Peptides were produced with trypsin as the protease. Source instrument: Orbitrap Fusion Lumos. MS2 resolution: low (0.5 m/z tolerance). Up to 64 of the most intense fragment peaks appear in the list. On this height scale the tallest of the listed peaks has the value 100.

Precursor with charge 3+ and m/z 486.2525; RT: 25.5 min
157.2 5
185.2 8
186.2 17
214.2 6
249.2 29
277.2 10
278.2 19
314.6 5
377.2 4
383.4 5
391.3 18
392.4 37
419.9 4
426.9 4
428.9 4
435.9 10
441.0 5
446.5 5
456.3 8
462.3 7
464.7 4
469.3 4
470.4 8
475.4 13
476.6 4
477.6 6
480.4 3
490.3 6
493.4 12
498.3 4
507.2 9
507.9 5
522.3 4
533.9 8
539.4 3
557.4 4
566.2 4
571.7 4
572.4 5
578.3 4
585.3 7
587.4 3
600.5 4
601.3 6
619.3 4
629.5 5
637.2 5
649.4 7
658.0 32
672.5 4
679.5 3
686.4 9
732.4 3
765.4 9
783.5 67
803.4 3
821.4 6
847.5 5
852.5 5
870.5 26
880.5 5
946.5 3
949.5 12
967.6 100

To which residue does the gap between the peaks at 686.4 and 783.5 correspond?
The interval measures 97.1 and matches proline (P), residue mass 97.1.

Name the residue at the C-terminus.
Residue: lysine (K).

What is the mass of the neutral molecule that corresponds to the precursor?
The neutral mass is 1455.736 Da, from (m/z − 1.00728) × 3.

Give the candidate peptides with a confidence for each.
LYNVPSPTEHTAK (firm)

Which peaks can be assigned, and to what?
249.2 a2 | 277.2 b2 | 391.3 b3 | 392.4 y7(2+) | 435.9 y8(2+) | 456.3 y4 | 475.4 y9-H2O(2+) | 490.3 b4 | 533.9 y10(2+) | 585.3 y5 | 587.4 b5 | 672.5 y12(2+) | 686.4 y6 | 765.4 y7-H2O | 783.5 y7 | 852.5 y8-H2O | 870.5 y8 | 949.5 y9-H2O | 967.6 y9

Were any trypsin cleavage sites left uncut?
Zero missed sites.